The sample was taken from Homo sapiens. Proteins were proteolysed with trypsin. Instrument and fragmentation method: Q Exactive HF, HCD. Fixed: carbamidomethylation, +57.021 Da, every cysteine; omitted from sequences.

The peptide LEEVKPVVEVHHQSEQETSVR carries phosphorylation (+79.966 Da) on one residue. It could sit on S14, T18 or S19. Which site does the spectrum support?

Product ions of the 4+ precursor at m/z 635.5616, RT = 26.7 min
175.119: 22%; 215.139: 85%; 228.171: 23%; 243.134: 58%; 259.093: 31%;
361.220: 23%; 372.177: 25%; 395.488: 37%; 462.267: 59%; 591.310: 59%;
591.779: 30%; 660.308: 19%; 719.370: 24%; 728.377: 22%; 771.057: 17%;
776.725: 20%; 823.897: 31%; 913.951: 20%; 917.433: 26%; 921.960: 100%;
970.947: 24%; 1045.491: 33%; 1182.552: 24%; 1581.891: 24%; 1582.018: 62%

site: S14 | peptide: LEEVKPVVEVHHQS(ph)EQETSVR. The site that agrees with y4 at 462.267, y5 at 591.310 and y6 at 719.370 is S14 and not T18. The assignment to S14 agrees with y4 at 462.267, y5 at 591.310 and y6 at 719.370, while the assignment to S19 does not.

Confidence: 99%
Annotated peaks: 175.119 is y1, 215.139 is a2, 228.171 is VK internal, 243.134 is b2, 259.093 is EE internal, 361.220 is y3, 372.177 is b3, 462.267 is y4, 591.310 is y5, 591.779 is y10-H3PO4^2, 660.308 is y11-H3PO4^2, 719.370 is y6, 823.897 is y14-H3PO4^2, 917.433 is y8-H3PO4, 921.960 is y16-H3PO4^2, 970.947 is y16^2, 1045.491 is y9-H3PO4, 1182.552 is y10-H3PO4